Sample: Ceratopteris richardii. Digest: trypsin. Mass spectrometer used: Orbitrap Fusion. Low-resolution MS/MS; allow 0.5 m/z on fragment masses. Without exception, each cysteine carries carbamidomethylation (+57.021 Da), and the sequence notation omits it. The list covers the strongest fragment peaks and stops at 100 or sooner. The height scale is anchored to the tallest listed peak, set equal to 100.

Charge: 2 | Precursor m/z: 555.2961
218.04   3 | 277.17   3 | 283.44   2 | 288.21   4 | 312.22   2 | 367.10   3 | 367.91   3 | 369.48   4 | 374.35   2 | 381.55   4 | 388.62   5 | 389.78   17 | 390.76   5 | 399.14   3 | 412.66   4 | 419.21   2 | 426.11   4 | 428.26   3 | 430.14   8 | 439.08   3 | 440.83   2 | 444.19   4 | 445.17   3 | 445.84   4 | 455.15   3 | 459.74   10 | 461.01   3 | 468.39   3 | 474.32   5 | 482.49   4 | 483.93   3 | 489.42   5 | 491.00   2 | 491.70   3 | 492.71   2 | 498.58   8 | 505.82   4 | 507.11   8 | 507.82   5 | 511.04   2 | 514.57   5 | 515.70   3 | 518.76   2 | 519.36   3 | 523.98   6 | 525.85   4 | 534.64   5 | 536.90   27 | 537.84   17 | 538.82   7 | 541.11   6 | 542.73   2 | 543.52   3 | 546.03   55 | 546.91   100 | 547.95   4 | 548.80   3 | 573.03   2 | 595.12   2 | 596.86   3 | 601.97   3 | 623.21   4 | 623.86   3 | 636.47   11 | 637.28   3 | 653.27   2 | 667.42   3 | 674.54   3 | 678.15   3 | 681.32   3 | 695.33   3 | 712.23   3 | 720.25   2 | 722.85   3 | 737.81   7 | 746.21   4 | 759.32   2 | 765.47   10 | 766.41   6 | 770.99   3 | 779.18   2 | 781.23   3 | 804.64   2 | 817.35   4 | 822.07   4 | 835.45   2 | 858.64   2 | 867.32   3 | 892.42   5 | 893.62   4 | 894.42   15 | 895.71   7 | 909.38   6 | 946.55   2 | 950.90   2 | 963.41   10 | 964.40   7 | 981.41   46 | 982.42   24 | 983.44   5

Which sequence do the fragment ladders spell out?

Precursor record: m/z 555.2961 | charge 2+ | neutral mass 1108.578 Da.

Take water plus a proton (19.018) as the start and read the y series from the C-terminus:
y2 218.04: +199.02 = tentatively A + K/Q, order unknown
y 636.47: +418.43 = a gap, not read here
y 765.47: +129.00 = E
y 894.42: +128.95 = E
y 981.41: +86.99 = S
Remaining mass between the last y ion and MH+: 128.17 = K/Q

b ions: N-terminus first, starting mass one proton (1.007):
b 720.25: +719.24 = a gap, not read here
b 892.42: +172.17 = tentatively A + T, or D + G, order unknown
b 963.41: +70.99 = A
Difference between MH+ less water and the last b ion: 128.16 = K/Q

b 720.25 plus y 636.47 differs from the neutral mass plus two protons by 246.13 = tentatively D + M, or F + V, or M(+15.99) + V, order unknown

The steps fix (K/Q)SEE[gap 246.13][gap 172.17]A(K/Q), where a mass stands for residues that they leave open.

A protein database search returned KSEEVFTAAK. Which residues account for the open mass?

VF weighs 246.137, for the gap of 246.13.
TA weighs 172.085, for the gap of 172.17.
Peptide mass: 1108.576 Da (calculated).

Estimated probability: 0.99
Assigned peaks: y2 = 218.04 | p-18(2+) = 546.03 | y6 = 636.47 | y6 M+1 = 637.28 | b6 = 720.25 | y7 = 765.47 | y7 M+1 = 766.41 | b8 = 892.42 | y8 = 894.42 | b9 = 963.41 | y9 = 981.41 | y9 M+1 = 982.42